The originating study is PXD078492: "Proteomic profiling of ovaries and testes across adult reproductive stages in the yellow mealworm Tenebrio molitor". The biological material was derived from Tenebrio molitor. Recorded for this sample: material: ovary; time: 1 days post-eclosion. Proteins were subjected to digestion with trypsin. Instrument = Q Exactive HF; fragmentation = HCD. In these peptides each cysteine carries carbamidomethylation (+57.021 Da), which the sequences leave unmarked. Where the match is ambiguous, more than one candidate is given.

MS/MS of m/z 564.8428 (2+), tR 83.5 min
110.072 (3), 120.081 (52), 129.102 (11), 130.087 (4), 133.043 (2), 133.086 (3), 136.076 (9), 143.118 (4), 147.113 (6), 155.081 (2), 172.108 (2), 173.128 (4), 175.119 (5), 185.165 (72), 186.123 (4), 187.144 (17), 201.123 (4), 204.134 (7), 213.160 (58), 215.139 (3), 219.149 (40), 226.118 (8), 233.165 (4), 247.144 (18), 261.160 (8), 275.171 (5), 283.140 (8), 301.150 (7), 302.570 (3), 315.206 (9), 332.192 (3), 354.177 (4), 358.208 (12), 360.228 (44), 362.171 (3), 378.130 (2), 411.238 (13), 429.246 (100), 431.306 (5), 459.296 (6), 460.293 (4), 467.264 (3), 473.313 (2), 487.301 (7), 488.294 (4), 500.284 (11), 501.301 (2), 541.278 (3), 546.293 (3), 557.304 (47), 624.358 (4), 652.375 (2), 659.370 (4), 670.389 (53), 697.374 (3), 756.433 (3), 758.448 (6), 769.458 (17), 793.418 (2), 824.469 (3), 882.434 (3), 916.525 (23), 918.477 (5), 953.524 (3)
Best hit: VIFVLGAPGAGK [confident, 99%]
Modified residues: none
Error: +0.7 ppm
Explained intensity: 78%
Protein: UMP-CMP kinase (GEV33_003725, A0A8J6LH96)
Position in protein: 28-39
Order taken from the database: V1-I2
Matched peaks:
ion	m/z
y1	147.11
y2	204.13
y3	275.17
y4	332.19
y5	429.25
y6	500.28
y7	557.30
y8	670.39
y9	769.46
y10	916.53
b2	213.16
b3	360.23
b4	459.30
y1-H2O	129.10
y1-NH3	130.09
y2-H2O	186.12
a2	185.17
int. PG	155.08
int. FV-CO	219.15
int. GAP	226.12
int. IF-CO	233.17
int. FV	247.14
int. IF	261.16
int. GAPG	283.14
int. IFVL	473.31
Imm-F	120.08